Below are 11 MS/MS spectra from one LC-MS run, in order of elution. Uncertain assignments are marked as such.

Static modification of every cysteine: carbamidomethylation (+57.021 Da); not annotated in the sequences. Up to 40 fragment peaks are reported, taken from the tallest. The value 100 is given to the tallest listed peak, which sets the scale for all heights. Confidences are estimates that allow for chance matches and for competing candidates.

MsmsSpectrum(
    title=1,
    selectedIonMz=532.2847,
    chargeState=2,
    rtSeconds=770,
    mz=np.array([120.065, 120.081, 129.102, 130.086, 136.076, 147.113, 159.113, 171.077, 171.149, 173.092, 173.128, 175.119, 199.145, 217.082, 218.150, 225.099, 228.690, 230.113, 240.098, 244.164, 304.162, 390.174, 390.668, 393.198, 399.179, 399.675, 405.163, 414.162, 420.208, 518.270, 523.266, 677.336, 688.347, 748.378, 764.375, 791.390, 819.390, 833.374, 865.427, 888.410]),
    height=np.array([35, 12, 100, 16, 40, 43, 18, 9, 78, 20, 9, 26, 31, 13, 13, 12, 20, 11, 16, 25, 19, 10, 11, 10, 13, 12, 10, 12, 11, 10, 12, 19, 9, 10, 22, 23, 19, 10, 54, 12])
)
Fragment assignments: 129.102 y1-H2O, 130.086 y1-NH3, 147.113 y1, 171.149 a2, 199.145 b2, 420.208 y4, 677.336 y7, 764.375 y8, 865.427 y9
Peptide: VVTSGTVDASK (90%)
Calculated mass: 1062.5557 Da
Residues whose order the peaks leave open: G5-V7, D8-S10

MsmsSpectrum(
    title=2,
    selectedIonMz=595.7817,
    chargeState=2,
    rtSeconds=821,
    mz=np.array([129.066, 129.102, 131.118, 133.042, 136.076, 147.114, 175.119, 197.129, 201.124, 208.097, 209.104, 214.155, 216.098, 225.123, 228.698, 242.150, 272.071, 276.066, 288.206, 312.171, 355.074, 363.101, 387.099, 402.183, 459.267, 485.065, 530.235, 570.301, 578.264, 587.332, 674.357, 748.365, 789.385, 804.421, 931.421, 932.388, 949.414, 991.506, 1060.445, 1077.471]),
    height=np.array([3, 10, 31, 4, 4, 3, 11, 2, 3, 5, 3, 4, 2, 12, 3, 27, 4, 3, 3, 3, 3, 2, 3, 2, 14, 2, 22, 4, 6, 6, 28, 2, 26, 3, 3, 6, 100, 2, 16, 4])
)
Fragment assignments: 133.042 Imm-C(cam), 175.119 y1, 214.155 a2, 216.098 SQ internal, 225.123 b2-NH3, 242.150 b2, 276.066 CD internal, 288.206 y2, 402.183 b3, 459.267 y4, 530.235 y9-H2O^2, 570.301 y5-NH3, 587.332 y5, 674.357 y6, 789.385 y7, 932.388 y8-NH3, 949.414 y8, 1060.445 y9-NH3, 1077.471 y9
Peptide: LQCDSQGNLR (99%)
Calculated mass: 1189.5510 Da
Residues whose order the peaks leave open: G7-N8

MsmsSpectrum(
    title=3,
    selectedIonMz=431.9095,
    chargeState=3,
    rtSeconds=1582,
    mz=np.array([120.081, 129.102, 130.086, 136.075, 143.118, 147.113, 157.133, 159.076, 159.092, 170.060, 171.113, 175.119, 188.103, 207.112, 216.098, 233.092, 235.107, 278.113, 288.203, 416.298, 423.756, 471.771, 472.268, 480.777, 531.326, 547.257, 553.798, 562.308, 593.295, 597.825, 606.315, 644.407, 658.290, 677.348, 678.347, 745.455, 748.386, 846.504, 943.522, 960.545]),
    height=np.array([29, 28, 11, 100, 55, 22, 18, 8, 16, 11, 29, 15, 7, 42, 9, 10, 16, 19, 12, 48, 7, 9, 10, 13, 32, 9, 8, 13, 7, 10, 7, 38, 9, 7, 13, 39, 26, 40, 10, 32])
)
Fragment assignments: 136.075 Imm-Y, 143.118 a2, 171.113 b2, 175.119 y1, 288.203 y2, 471.771 y8-H2O^2, 472.268 y8-NH3^2, 480.777 y8^2, 553.798 y9-NH3^2, 562.308 y9^2, 943.522 y8-NH3, 960.545 y8
Peptide: AVYKNTTLDLR (50%); another sequence or form (50%)

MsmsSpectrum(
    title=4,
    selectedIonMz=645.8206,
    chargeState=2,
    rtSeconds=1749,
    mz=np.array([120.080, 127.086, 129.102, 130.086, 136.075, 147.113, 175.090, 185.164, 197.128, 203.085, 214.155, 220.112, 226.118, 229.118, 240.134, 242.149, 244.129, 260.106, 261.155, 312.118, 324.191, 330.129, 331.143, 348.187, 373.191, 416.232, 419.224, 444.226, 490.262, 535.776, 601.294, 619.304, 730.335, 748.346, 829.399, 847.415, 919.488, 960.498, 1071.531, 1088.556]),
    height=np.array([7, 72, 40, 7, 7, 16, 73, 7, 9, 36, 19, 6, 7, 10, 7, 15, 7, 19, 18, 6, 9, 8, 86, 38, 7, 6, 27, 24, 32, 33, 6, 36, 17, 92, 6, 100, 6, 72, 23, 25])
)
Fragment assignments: 229.118 VE internal, 260.106 b2, 331.143 b3, 416.232 a4, 444.226 b4, 601.294 y5-H2O, 619.304 y5, 730.335 y6-H2O, 748.346 y6, 829.399 y7-H2O, 847.415 y7, 960.498 y8
Peptide: VCALVESEDIR (90%)
Calculated mass: 1289.6286 Da
Residues whose order the peaks leave open: V1-C2, S7-R11

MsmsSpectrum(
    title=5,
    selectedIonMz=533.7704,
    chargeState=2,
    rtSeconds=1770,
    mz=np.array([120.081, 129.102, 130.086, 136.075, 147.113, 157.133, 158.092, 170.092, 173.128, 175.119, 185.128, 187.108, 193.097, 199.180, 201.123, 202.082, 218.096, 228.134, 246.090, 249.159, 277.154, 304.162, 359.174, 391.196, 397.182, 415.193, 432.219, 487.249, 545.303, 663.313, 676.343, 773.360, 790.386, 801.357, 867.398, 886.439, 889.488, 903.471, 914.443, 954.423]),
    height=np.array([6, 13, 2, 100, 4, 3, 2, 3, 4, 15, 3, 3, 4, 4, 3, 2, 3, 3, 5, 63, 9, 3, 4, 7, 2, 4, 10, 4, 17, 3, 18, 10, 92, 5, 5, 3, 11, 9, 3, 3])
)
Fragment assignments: 136.075 Imm-Y, 158.092 y1-NH3, 175.119 y1, 218.096 NM-CO internal, 228.134 IN internal, 246.090 NM internal, 249.159 a2, 277.154 b2, 304.162 y2, 359.174 INM internal, 391.196 b3, 415.193 y3-NH3, 432.219 y3, 545.303 y4, 676.343 y5, 773.360 y6-NH3, 790.386 y6, 886.439 y7-NH3, 903.471 y7
Peptide: YINMIQER (99%)
Calculated mass: 1065.5277 Da
Residues whose order the peaks leave open: none

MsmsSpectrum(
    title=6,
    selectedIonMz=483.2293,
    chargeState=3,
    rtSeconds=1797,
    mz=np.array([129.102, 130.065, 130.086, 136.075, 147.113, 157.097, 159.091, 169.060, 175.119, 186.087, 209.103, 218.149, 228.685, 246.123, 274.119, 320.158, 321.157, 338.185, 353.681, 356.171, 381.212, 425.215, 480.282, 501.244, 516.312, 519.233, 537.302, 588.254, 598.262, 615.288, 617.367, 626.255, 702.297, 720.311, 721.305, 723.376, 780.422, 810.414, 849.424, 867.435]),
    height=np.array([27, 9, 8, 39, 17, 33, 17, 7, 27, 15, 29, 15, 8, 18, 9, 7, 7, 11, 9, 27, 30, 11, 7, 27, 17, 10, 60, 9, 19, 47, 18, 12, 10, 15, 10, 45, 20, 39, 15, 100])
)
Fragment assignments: 136.075 Imm-Y, 175.119 y1, 209.103 b2, 321.157 y2-NH3, 338.185 y2, 356.171 b3, 501.244 y3, 519.233 b4, 588.254 b5-H2O, 598.262 y4-NH3, 615.288 y4, 702.297 b6-H2O, 720.311 b6
Peptide: AHFYSNINYYR (99%)
Calculated mass: 1446.6680 Da
Residues whose order the peaks leave open: A1-H2, S5-N6

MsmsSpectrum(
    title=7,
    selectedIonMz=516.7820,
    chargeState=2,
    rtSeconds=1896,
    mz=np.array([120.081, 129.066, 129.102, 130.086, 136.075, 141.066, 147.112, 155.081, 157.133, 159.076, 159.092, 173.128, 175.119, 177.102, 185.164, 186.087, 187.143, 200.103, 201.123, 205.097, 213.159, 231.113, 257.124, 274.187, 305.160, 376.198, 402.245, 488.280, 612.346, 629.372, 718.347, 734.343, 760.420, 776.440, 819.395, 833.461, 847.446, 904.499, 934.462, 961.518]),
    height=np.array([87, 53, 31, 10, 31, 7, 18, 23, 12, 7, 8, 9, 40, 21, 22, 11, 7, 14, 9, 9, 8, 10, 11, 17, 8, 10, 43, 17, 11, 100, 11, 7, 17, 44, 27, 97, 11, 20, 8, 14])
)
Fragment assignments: 120.081 Imm-F, 129.066 b2, 175.119 y1, 177.102 GF-CO internal, 186.087 GAG internal, 200.103 b3, 205.097 GF internal, 257.124 b4, 274.187 y2, 402.245 y3, 612.346 y5-NH3, 629.372 y5, 776.440 y6, 833.461 y7, 904.499 y8, 961.518 y9
Peptide: AGAGFNIQVR (99%)
Calculated mass: 1031.5512 Da
Residues whose order the peaks leave open: N6-I7

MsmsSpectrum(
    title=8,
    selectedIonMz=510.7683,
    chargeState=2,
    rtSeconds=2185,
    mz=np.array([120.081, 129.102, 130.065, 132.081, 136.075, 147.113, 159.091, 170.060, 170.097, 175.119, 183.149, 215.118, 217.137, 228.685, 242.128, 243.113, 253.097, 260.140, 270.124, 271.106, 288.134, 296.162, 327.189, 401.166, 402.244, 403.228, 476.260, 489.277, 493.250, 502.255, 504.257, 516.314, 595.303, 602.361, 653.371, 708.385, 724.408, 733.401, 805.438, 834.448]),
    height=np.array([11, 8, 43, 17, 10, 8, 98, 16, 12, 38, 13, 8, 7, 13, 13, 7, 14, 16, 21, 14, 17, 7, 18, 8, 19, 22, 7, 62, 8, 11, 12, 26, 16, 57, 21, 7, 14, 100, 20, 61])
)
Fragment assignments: 159.091 Imm-W, 175.119 y1, 260.140 a2, 270.124 b2-H2O, 288.134 b2, 401.166 b3-H2O, 402.244 y4, 489.277 y5, 502.255 precursor-NH3^2, 602.361 y6, 733.401 y7, 834.448 y8
Peptide: WTMLSGVAR (99%)
Calculated mass: 1019.5222 Da
Residues whose order the peaks leave open: G6-A8

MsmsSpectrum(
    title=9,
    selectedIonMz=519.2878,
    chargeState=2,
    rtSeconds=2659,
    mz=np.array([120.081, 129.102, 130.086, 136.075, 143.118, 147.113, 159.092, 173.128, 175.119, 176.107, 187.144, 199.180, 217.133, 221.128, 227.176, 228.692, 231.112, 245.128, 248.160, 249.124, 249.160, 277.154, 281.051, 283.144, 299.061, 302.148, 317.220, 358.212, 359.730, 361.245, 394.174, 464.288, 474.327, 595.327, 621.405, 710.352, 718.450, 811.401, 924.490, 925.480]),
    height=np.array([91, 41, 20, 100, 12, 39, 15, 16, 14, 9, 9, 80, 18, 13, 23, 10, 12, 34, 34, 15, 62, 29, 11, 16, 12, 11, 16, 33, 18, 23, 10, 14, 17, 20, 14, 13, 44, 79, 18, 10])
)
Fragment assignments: 120.081 Imm-F, 129.102 y1-H2O, 130.086 y1-NH3, 147.113 y1, 199.180 a2, 227.176 b2, 317.220 y3, 464.288 y4, 595.327 y5, 710.352 y6, 811.401 y7, 924.490 y8
Peptide: LLTDMFGLK (99%)
Calculated mass: 1036.5627 Da
Residues whose order the peaks leave open: G7-L8

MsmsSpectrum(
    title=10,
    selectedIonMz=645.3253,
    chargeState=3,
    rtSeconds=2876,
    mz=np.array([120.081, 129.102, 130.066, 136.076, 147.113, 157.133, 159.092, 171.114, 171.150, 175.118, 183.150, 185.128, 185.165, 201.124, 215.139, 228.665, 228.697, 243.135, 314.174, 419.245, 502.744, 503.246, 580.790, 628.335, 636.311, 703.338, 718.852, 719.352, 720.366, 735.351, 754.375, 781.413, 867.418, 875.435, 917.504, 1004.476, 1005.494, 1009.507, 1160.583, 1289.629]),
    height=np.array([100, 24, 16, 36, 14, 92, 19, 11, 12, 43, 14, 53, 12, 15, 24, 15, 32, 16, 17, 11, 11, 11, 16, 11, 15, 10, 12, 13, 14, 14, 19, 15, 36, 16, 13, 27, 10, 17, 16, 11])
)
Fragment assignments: 120.081 Imm-F, 157.133 a2, 159.092 Imm-W, 175.118 y1, 185.128 b2, 215.139 IE-CO internal, 243.135 IE internal, 314.174 b3, 419.245 y3, 502.744 y7^2, 503.246 y7^2+i, 580.790 y9^2, 636.311 y10-H2O^2, 703.338 y5-NH3, 718.852 y11^2, 719.352 y11^2+i, 720.366 y5, 754.375 y12^2, 867.418 y6, 875.435 y14^2, 1004.476 y7, 1160.583 y9, 1289.629 y10
Peptide: AIELAFEGVHFWDLMR (99%)
Calculated mass: 1932.9556 Da
Residues whose order the peaks leave open: A1-I2, G8-V9, W12-D13, L14-M15

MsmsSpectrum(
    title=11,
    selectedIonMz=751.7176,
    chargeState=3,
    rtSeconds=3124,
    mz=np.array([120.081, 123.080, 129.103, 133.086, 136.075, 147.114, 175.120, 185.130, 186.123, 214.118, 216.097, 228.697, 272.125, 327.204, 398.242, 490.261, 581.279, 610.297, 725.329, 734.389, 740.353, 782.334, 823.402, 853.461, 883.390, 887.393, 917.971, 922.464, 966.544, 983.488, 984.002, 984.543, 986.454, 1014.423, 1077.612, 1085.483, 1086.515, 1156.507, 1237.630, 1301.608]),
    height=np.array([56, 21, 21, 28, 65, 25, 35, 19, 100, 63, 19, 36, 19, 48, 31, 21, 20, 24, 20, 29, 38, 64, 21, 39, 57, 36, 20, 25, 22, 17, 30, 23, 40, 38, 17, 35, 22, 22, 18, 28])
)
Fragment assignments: 136.075 Imm-Y, 175.120 y1, 214.118 GVG internal, 327.204 GVGL internal, 610.297 y5, 725.329 y6, 782.334 y7, 853.461 b10-H2O, 883.390 y8, 966.544 b11-H2O, 984.543 b11, 1014.423 y9, 1085.483 y10, 1156.507 y11
Peptide: MGAGVGLIATLLAAMTGDNSAYR (90%)
Calculated mass: 2252.1293 Da
Residues whose order the peaks leave open: M1-L11, N19-Y22

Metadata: The protease used was trypsin. These are HCD spectra acquired on Q Exactive HF.